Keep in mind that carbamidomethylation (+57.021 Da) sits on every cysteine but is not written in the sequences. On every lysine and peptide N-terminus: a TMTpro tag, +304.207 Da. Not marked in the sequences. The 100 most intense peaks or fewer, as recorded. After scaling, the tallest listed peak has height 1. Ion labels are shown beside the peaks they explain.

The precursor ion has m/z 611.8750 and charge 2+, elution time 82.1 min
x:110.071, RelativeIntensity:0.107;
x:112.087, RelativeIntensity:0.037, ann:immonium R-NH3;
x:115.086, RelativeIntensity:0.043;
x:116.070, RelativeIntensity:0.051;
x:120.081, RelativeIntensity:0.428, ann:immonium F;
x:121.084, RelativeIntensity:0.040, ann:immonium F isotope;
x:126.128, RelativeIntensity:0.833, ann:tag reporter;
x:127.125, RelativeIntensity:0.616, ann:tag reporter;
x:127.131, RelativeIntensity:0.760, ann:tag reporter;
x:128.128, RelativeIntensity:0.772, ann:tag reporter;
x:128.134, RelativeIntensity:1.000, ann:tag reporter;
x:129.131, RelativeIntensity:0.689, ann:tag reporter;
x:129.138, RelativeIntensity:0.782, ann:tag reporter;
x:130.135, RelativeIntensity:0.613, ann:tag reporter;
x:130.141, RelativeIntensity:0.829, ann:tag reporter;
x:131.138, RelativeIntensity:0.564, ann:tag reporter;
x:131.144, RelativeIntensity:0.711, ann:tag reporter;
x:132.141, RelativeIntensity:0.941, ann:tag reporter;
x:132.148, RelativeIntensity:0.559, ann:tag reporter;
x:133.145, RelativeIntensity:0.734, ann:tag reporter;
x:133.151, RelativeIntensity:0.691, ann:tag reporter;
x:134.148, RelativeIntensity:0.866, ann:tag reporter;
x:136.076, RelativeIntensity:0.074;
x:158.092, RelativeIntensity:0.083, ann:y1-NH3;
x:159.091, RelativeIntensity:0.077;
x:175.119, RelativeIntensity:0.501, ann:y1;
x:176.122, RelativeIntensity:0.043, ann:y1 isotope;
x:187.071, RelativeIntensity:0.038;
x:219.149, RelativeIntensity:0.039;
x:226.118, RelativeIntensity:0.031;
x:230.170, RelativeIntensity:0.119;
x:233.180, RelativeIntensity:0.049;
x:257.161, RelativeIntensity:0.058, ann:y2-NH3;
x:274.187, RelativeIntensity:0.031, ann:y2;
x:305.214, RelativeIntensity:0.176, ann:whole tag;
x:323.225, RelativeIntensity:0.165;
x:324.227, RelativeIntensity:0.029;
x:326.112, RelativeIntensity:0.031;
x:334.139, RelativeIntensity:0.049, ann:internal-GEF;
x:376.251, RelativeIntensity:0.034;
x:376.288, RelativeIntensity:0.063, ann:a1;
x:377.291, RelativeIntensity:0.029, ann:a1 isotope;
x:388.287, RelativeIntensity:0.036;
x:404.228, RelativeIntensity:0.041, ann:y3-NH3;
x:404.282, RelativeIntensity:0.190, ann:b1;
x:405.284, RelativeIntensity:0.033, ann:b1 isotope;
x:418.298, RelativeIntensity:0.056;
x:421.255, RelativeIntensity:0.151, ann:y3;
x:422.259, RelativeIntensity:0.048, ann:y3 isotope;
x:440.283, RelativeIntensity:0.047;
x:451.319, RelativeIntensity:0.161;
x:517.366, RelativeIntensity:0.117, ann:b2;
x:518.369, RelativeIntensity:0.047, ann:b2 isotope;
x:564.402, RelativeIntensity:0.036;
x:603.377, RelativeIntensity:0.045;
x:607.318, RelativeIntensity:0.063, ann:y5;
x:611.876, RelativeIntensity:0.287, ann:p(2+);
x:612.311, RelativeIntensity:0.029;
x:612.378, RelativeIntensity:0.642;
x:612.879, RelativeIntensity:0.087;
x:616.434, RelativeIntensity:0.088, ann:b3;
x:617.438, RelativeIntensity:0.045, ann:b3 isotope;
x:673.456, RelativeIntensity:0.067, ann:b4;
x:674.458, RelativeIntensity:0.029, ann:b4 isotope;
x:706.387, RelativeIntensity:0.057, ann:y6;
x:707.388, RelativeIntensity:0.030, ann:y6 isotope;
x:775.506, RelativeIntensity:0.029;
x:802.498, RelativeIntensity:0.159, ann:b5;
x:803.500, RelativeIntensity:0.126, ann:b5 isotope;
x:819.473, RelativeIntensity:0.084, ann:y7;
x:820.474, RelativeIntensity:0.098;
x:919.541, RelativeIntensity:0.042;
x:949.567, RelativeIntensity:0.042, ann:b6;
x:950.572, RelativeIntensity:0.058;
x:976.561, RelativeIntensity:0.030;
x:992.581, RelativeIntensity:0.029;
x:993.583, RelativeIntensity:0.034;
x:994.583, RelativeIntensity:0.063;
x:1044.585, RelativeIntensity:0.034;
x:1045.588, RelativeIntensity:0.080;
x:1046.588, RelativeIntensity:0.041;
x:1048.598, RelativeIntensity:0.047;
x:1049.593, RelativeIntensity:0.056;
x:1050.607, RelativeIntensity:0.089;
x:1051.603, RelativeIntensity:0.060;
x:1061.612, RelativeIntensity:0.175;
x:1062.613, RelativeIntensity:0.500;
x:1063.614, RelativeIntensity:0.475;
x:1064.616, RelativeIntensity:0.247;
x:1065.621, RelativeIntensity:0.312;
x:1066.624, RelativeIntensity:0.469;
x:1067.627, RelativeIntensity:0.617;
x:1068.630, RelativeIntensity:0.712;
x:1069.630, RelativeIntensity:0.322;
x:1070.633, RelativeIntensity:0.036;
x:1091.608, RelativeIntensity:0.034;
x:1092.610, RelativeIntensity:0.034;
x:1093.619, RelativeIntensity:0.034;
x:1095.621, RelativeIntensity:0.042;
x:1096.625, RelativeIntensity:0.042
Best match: VLVGEFVR - secure
Mods: only the fixed ones; Intensity explained: 69%; Bond coverage: 7 of 7; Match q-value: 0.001; Species: Homo sapiens; Observed mass: 1221.735 Da; Order not shown by the fragments: none

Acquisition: Sample organism: Homo sapiens. The protease used was trypsin. Data were collected with HCD fragmentation on Orbitrap Exploris 480.